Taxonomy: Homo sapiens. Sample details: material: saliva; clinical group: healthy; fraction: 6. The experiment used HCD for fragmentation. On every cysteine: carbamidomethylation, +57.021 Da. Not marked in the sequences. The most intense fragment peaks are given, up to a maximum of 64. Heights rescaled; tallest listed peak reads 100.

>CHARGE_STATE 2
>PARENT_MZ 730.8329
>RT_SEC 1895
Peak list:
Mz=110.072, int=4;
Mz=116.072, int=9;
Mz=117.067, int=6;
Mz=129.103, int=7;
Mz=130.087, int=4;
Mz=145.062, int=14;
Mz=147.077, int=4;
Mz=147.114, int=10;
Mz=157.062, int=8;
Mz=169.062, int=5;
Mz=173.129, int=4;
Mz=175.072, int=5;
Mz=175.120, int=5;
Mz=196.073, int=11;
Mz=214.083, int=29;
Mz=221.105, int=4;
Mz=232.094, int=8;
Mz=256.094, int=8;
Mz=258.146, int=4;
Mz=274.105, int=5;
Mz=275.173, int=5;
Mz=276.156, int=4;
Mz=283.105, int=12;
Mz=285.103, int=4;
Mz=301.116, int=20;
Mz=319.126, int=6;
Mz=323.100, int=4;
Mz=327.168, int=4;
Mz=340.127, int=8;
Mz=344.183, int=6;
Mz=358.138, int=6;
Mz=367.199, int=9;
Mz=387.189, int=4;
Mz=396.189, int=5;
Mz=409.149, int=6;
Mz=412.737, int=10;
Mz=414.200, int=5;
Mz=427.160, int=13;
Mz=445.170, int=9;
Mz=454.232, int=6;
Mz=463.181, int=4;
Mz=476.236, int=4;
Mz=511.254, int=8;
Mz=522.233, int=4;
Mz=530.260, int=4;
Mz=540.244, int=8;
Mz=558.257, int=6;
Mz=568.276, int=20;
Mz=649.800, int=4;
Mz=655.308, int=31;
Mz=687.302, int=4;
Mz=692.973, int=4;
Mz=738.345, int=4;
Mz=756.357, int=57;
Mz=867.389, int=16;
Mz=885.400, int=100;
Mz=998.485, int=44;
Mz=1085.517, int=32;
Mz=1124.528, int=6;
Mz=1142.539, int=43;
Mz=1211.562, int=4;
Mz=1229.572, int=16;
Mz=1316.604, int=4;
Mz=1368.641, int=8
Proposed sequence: GSSSGSIQ[+0.9840]TSGGSGYK (confidence 99%)
PTMs: deamidation on Q8; Formula: C58H93N17O27; Intensity explained: 78%; Cleavages seen: 13 of 15; Protein: Keratin, type II cytoskeletal 2 oral (KRT76, Q01546); Location: 599-614
Explained peaks:
| m/z | ion |
|---|---|
| 117.07 | a2 |
| 129.10 | y1-18 |
| 130.09 | y1-17 |
| 145.06 | b2 |
| 147.08 | internal-SS-28 |
| 147.11 | y1 |
| 157.06 | internal-SS-18 |
| 175.07 | internal-SS |
| 214.08 | b3-18 |
| 232.09 | b3 |
| 258.15 | internal-GSI |
| 301.12 | b4-18 |
| 319.13 | b4 |
| 344.18 | internal-IQ[+0.9840]T |
| 358.14 | b5-18 |
| 367.20 | y3 |
| 387.19 | internal-GSIQ[+0.9840] |
| 445.17 | b6-18 |
| 454.23 | y4 |
| 463.18 | b6 |
| 511.25 | y5 |
| 558.26 | b7-18 |
| 568.28 | y6 |
| 649.80 | y14-18(2+) |
| 655.31 | y7 |
| 687.30 | b8-18 |
| 738.35 | y8-18 |
| 756.36 | y8 |
| 867.39 | y9-18 |
| 885.40 | y9 |
| 998.49 | y10 |
| 1085.52 | y11 |
| 1124.53 | y12-18 |
| 1142.54 | y12 |
| 1211.56 | y13-18 |
| 1229.57 | y13 |
| 1316.60 | y14 |